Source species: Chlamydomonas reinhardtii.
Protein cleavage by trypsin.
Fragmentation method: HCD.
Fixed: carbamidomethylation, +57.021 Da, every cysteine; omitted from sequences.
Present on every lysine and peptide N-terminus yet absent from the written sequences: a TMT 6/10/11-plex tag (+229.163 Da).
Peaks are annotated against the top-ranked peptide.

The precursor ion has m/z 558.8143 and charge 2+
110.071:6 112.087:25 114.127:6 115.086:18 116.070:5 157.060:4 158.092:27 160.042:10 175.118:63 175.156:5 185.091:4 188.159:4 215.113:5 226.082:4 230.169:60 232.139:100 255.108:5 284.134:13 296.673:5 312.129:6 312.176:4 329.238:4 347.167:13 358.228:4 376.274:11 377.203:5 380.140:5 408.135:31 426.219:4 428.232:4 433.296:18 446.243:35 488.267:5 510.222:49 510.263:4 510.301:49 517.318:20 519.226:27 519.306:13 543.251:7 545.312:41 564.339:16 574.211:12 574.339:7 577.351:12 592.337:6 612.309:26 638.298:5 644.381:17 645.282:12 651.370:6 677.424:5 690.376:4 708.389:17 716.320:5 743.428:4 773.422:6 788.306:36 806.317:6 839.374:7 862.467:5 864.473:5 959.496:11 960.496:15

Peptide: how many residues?
Residue count: 9.

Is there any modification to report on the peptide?
None.

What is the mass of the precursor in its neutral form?
It comes to 1115.614 Da, via (m/z − 1.00728) × 2.

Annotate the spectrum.
112.09 R-NH3 immonium; 158.09 y1-NH3; 175.12 y1; 230.17 tag ion; 329.24 b1; 517.32 b3; 574.34 b4

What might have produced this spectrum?
VTSGPAAER
Match confidence: very strong
Next best: none
Another precursor seems to contribute: ESVVESNM(ox)ENHR (3+), giving 312.18 y2; 426.22 y3; 446.24 b2; 545.31 b3; 644.38 b4; 773.42 b5